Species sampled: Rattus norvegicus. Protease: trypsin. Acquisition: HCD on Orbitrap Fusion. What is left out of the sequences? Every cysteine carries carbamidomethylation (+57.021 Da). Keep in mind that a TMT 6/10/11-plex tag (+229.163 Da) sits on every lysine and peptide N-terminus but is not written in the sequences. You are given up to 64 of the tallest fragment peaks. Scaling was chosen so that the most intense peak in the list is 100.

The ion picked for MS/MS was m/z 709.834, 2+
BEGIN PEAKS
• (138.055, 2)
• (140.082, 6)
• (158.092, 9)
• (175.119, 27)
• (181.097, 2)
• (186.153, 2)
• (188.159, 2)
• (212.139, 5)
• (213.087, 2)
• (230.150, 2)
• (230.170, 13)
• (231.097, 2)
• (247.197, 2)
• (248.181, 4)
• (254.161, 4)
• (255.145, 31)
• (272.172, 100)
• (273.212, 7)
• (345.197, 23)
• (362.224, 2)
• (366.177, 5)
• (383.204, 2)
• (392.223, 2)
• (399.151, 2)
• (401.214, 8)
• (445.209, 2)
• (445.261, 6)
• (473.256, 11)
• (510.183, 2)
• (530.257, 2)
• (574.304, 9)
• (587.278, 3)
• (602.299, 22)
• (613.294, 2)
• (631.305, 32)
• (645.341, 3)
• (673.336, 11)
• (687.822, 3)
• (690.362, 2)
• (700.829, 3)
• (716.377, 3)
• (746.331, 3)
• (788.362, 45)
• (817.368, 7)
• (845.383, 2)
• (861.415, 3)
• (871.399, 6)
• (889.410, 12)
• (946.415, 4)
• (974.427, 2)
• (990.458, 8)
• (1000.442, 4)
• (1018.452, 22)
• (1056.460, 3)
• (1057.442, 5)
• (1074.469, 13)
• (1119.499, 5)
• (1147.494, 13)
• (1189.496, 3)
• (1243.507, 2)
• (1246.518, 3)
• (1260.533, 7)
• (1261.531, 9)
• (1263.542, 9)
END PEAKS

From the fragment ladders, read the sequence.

The precursor at m/z 709.834, charge 2+, has a neutral mass of 1417.653 Da.

y series (read from the C-terminus; start 19.018, water plus a proton):
y1 175.119: +156.101 = R
y2 272.172: +97.053 = P
y3 401.214: +129.042 = E
y4 530.257: +129.043 = E
y5 631.305: +101.048 = T
y6 746.331: +115.026 = D
y7 817.368: +71.037 = A
y8 946.415: +129.047 = E
y9 1074.469: +128.054 = Q
Remainder from the last y ion to MH+: 344.19 = D with the terminal +229.16

b-ion series, N-terminus onward, starting at 1.007 (a proton):
b1 345.197: +344.190 = D with the terminal +229.16
b2 473.256: +128.059 = Q
b3 602.299: +129.043 = E
b4 673.336: +71.037 = A
b5 788.362: +115.026 = D
b6 889.410: +101.048 = T
b7 1018.452: +129.042 = E
b8 1147.494: +129.042 = E
Subtracting water and the last b ion from MH+: 253.16 = possibly P + R

The matched sequence, DQEADTEEPR, has a theoretical mass of 1417.652 Da.

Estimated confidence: 0.99
Fragment matches: {"158.092": "y1-NH3", "175.119": "y1", "213.087": "internal-TE-H2O", "230.170": "tag ion", "231.097": "internal-TE", "254.161": "y2-H2O", "255.145": "y2-NH3", "272.172": "y2", "345.197": "b1", "383.204": "y3-H2O", "401.214": "y3", "445.261": "a2", "473.256": "b2", "530.257": "y4", "574.304": "a3", "602.299": "b3", "613.294": "y5-H2O", "631.305": "y5", "645.341": "a4", "673.336": "b4", "700.829": "parent-H2O^2", "746.331": "y6", "788.362": "b5", "817.368": "y7", "861.415": "a6", "871.399": "b6-H2O", "889.410": "b6", "946.415": "y8", "990.458": "a7", "1000.442": "b7-H2O", "1018.452": "b7", "1056.460": "y9-H2O", "1057.442": "y9-NH3", "1074.469": "y9", "1119.499": "a8", "1147.494": "b8"}